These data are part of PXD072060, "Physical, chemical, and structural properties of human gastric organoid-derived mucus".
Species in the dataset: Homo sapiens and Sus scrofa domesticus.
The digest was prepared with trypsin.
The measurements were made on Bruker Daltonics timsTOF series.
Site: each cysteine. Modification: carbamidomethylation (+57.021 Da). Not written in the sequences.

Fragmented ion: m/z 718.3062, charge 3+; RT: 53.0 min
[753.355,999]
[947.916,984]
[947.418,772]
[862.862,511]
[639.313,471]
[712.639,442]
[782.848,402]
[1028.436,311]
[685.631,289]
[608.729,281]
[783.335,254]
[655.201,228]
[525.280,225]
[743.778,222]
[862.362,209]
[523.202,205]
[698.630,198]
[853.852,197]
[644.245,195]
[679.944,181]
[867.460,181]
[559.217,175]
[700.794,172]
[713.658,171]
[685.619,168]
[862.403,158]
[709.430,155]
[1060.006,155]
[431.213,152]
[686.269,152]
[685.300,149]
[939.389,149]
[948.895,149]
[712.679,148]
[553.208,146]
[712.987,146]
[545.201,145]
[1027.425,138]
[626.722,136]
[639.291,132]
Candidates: {"VCGLCGNFDGNALNDFTTR plus a sodium ion in place of a proton (+21.982 Da), site not determined": 0.40}
What each peak is: 639.313 y5, 712.639 precursor-NH3+++, 753.355 y6, 853.852 y15-NH3++, 862.362 y15++, 947.418 y17++, 947.916 y17++ isotope, 1027.425 y18++